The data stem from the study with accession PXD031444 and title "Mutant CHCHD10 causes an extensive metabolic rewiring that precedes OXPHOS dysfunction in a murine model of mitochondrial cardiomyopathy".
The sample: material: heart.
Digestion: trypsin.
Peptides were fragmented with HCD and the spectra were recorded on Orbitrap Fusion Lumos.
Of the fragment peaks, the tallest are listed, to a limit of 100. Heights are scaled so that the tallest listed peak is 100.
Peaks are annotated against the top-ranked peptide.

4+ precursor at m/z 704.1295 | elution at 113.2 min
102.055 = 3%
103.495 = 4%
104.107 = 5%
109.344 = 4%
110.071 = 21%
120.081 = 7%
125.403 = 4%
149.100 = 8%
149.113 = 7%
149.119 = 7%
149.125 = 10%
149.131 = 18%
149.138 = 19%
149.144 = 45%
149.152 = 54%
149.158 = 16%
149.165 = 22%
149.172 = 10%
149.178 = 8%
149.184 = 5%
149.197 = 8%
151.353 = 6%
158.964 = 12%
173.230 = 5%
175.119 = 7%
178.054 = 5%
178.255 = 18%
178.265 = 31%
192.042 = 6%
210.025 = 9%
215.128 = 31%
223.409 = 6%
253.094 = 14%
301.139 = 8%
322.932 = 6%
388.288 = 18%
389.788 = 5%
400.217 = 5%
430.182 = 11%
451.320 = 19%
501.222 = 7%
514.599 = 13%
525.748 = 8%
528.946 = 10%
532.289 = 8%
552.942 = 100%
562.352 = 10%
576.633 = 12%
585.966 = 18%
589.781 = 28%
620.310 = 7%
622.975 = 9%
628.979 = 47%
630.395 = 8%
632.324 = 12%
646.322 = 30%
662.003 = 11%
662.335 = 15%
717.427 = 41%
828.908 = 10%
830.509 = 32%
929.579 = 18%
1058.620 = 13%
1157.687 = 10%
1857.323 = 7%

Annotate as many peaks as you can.
y(1)+ +R: 175.119
y(6)+: 630.395
y(7)+ +S: 717.427
y(8)+ +L: 830.509
y(9)+ +V: 929.579
y(10)+ +E: 1058.620
y(11)+ +V: 1157.687
b(6)++: 525.748
b(7)++ +Q: 589.781
b(8)++ +I: 646.322
b(10)+++ +LH: 514.599
b(11)++ +D: 828.908
b(11)+++: 552.942
b(12)+++ +V: 585.966
b(13)+++ +E: 628.979
b(14)+++ +V: 662.003
int HD: 253.094
immonium E: 102.055
immonium H: 110.071
b(14)+++ 13C: 662.335

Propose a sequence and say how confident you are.
(tmtpro)-GNREC(cam)EQILHDVEVLSSLALAR - very strong

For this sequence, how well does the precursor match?
Using the theoretical m/z of 704.1279, one obtains an error of +2.2 ppm.

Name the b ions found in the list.
b6, b7, b8, b10, b11, b12, b13 and b14.

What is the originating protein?
Alpha-mannosidase 2C1 (Man2c1, Q91W89), residues 531 to 552.

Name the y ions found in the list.
y1, y6, y7, y8, y9, y10 and y11.